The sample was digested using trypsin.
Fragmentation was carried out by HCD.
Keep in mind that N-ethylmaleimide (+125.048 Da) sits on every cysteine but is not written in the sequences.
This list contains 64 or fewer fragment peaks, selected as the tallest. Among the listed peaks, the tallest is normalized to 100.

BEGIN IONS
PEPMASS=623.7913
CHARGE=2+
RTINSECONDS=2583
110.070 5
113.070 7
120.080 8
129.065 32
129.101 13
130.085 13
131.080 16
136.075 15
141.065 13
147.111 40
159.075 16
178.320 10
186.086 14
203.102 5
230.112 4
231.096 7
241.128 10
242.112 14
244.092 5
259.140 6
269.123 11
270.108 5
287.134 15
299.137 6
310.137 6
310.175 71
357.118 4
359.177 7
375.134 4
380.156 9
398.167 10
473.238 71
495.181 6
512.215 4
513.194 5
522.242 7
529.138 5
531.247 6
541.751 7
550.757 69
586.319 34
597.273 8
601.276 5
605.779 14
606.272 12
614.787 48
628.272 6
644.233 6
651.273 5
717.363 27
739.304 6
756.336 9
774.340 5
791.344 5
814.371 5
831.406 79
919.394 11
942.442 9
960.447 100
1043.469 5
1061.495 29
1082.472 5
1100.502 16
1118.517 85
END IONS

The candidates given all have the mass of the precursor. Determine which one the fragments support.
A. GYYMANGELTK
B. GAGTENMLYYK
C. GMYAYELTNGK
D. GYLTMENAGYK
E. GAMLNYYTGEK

Answer: B, GAGTENMLYYK. Matched b and y ions by option: 1 for A, 14 for B, 2 for C, 2 for D and 3 for E.

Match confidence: 0.99
Annotation:
mz,ion
129.065,b2
129.101,y1-H2O
130.085,y1-NH3
131.080,GT-CO internal
136.075,immonium Y
141.065,GT-H2O internal
147.111,y1
159.075,GT internal
186.086,b3
203.102,TE-CO internal
230.112,AGT internal
231.096,TE internal
244.092,EN internal
259.140,a4
269.123,b4-H2O
287.134,b4
310.175,y2
375.134,ENM internal
398.167,b5-H2O
473.238,y3
512.215,b6-H2O
513.194,b6-NH3
522.242,y8-H2O++
531.247,y8++
550.757,y9-H2O++
586.319,y4
614.787,p-H2O++
644.233,b7-NH3
717.363,y5
756.336,b8-H2O
774.340,b8
814.371,y6-NH3
831.406,y6
919.394,b9-H2O
942.442,y7-H2O
960.447,y7
1043.469,y8-H2O
1061.495,y8
1082.472,b10-H2O
1100.502,y9-H2O
1118.517,y9